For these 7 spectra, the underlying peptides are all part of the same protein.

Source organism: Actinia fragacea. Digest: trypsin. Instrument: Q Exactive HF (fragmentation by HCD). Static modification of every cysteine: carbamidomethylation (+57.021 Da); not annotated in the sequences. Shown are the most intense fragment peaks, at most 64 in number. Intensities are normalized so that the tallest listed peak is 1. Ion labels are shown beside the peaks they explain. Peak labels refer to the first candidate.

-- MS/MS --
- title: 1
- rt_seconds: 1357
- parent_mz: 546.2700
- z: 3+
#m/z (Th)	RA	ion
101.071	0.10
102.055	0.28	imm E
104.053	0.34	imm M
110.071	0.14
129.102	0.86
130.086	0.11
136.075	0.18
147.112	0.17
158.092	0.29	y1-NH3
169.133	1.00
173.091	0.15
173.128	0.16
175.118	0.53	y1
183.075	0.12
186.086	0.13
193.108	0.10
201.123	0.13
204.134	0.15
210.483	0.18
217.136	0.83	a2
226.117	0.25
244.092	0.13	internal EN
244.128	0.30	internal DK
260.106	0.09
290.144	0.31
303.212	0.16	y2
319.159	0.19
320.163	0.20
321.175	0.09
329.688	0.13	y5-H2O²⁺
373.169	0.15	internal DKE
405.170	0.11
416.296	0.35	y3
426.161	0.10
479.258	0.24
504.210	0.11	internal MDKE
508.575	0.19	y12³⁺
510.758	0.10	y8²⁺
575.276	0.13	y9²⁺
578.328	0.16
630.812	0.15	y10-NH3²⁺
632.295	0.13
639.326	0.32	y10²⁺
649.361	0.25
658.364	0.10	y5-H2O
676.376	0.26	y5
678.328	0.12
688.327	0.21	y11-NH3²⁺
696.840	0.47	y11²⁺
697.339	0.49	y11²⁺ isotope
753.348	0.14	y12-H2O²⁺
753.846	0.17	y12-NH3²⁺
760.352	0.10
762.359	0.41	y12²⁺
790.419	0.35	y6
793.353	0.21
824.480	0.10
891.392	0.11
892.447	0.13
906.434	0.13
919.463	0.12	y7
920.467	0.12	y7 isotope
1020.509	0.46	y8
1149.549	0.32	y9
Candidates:
1. LMDKETENEMLKR 0.99

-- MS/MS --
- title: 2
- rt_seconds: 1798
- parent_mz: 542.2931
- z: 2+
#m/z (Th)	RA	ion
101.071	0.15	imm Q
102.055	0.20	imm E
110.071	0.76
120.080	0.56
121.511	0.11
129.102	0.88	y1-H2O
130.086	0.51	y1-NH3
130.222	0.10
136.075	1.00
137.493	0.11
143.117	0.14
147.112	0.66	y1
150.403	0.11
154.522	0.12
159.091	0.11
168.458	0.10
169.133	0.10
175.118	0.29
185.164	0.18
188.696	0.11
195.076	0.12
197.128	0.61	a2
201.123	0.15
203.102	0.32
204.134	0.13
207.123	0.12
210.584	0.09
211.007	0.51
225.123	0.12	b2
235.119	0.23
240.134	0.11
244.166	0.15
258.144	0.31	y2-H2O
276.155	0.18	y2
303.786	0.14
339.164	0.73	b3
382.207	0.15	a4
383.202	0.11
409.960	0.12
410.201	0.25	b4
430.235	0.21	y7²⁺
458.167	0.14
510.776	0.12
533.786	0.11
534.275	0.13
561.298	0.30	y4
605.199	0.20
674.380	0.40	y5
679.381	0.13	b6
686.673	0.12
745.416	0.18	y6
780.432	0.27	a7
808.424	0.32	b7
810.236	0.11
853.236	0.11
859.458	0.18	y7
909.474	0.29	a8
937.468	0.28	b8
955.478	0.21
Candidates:
1. (-17.03)-QLNALREEK 0.99

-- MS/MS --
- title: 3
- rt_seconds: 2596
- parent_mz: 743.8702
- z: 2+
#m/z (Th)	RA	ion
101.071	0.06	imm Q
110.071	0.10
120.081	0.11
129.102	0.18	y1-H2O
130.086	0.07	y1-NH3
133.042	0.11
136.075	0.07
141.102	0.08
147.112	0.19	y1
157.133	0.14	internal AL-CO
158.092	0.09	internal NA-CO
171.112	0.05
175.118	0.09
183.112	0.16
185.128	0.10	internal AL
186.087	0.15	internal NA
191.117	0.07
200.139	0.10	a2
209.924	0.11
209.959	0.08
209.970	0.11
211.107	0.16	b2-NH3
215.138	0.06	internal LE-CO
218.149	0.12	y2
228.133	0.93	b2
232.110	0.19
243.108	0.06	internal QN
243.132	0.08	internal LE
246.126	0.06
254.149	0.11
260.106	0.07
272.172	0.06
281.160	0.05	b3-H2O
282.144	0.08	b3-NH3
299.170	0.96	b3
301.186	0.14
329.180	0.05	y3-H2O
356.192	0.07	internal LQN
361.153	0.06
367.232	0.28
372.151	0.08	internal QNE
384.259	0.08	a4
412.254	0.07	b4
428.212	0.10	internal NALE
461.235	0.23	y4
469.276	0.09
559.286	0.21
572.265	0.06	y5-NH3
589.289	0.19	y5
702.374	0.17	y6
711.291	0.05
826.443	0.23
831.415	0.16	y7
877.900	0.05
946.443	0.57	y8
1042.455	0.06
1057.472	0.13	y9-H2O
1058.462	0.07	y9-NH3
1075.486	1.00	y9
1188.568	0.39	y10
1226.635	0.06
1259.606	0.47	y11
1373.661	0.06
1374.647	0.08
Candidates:
1. INALEDELQNEAK 0.99

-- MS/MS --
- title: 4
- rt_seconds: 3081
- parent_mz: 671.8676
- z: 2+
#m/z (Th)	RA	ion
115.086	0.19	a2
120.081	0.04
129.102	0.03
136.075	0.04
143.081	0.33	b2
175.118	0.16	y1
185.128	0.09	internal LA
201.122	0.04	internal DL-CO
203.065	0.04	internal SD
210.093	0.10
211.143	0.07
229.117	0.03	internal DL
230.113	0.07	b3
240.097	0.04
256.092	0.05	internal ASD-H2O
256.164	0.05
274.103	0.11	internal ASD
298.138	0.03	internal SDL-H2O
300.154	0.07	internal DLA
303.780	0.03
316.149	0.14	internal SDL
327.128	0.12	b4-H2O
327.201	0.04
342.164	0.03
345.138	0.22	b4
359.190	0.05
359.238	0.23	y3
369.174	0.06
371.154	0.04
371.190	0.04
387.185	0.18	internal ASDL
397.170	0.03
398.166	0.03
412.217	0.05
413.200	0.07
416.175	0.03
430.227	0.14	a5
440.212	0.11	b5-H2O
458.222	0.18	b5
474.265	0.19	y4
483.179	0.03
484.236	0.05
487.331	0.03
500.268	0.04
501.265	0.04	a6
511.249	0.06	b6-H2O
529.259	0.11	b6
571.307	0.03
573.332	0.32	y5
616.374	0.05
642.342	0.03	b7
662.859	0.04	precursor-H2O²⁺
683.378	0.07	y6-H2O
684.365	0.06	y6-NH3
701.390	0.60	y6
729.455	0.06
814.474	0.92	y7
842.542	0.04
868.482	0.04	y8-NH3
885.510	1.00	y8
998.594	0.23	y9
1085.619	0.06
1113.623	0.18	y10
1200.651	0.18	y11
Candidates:
1. AASDLALQVDALR 0.99

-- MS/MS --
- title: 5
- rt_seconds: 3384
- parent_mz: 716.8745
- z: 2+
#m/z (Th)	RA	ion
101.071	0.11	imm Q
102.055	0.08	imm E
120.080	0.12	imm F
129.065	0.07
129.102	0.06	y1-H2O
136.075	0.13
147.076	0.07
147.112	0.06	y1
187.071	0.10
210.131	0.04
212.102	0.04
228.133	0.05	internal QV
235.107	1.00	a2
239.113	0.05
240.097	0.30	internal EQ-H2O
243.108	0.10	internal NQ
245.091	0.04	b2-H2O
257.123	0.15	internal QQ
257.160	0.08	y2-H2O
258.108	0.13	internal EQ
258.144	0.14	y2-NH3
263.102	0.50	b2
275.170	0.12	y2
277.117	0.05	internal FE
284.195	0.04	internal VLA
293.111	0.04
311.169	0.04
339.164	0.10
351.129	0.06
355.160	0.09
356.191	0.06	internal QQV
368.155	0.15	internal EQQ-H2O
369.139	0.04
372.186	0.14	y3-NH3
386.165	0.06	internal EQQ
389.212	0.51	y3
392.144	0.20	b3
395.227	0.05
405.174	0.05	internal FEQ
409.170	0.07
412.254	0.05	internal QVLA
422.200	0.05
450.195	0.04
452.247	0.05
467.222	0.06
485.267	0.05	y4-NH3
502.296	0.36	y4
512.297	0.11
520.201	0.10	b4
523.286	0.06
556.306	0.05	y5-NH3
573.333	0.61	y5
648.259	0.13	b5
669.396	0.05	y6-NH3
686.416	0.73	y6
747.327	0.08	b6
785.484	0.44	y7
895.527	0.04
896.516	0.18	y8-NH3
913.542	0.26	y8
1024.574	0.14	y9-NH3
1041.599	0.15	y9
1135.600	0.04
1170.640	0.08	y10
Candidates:
1. DFEQQVLALNQK 0.99

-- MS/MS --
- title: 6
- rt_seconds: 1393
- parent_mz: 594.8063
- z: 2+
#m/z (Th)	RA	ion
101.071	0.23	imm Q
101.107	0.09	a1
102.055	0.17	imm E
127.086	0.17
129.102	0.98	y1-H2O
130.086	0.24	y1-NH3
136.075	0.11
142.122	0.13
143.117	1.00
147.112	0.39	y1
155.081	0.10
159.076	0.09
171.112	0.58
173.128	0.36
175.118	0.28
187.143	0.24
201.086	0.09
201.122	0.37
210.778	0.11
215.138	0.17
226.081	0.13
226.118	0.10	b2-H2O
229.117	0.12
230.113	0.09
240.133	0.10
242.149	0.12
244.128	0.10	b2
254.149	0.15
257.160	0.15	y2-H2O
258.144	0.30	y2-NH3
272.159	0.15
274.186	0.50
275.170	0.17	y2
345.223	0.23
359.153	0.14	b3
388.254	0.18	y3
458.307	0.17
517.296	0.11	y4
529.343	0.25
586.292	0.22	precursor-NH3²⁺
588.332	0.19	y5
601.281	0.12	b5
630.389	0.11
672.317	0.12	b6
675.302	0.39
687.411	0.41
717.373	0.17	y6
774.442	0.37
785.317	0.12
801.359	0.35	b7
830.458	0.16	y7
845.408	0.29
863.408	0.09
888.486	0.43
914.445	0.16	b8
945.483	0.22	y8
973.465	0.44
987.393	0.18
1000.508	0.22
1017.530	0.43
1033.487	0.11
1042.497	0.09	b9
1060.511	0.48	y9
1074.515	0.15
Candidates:
1. KDDLEAELQK 0.99
Likely interfering peptide: AVENSGTALAVR, charge 2, m/z 594.32; its peaks: 171.11 [b2], 175.12 [y1], 274.19 [y2], 345.22 [y3], 458.31 [y4], 529.34 [y5], 630.39 [y6], 687.41 [y7], 774.44 [y8], 888.49 [y9], 1017.53 [y10]

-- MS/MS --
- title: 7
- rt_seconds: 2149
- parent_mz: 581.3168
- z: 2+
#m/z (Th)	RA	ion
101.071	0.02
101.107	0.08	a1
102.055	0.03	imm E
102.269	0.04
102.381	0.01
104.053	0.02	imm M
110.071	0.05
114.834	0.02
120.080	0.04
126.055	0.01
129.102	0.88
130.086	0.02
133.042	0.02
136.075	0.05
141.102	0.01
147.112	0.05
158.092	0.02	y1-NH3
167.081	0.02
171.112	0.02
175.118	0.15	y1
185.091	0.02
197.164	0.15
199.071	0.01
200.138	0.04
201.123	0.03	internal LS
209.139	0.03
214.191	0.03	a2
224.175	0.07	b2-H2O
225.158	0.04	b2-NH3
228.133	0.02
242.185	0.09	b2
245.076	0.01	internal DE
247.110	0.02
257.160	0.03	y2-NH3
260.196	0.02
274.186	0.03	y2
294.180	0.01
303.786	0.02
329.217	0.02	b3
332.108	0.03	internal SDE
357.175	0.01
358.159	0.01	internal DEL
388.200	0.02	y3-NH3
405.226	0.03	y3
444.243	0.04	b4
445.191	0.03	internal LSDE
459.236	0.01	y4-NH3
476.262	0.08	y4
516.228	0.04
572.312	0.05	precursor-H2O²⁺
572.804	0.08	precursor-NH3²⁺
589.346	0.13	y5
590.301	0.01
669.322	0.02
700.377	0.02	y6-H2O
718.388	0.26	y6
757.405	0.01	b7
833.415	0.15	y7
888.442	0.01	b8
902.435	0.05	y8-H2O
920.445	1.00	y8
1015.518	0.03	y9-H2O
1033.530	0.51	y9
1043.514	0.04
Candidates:
1. KLSDELAMVR 0.99

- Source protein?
  Major antigen-like (LOC116302485, A0A6P8ILG1, Actinia tenebrosa).